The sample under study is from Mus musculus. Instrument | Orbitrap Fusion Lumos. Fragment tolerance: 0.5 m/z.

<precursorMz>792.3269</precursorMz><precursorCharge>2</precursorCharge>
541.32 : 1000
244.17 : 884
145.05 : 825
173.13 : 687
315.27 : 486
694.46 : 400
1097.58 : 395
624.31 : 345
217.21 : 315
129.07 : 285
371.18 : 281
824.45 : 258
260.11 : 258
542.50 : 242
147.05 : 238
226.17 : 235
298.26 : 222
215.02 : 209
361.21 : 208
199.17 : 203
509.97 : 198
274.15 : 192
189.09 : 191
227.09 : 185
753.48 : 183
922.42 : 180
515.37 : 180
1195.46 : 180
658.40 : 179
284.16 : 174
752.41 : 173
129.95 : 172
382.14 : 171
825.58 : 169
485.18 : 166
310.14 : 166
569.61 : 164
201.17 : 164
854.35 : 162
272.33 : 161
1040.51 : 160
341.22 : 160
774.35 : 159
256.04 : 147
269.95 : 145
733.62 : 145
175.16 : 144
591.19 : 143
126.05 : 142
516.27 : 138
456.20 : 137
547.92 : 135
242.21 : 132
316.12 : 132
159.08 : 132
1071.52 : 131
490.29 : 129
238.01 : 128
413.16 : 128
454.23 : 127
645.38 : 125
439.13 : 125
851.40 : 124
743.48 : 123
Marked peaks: 147.05 [y1 +K], 244.17 [y2 +P], 315.27 [y3 +A], 541.32 [y5 +PE], 851.40 [y7 +ET[Phospho]], 922.42 [y8 +A], 1195.46 [y11 +GSE], 173.13 [b2 +TA], 260.11 [b3 +S], 129.07 [y1-H2O], 226.17 [y2-H2O], 624.31 [y6-H3PO4], 753.48 [y7-H3PO4], 824.45 [y8-H3PO4], 1040.51 [y10-H3PO4], 1097.58 [y11-H3PO4], 242.21 [b3-H2O], 371.18 [b4-H2O], 145.05 [a2], 361.21 [a4], 743.48 [precursor-H3PO4^2], 542.50 [y5 M+1], 825.58 [y8-H3PO4 M+1]
Peptide: TASEGSEAET[Phospho]PEAPK (prob. 99%)
Modifications: phosphorylation on T10
Formula: C61H99N16O31P
Calculated monoisotopic mass: 1582.6400 Da
Precursor mass error: -0.5 ppm
Intensity explained: 53%
Bonds covered: 9 of 14
Source protein: La-related protein 7 (Larp7, Q05CL8)
Neutral mass: 1582.639 Da
Order not shown by the fragments: T1-A2, G5-E7, E9-T10, P11-E12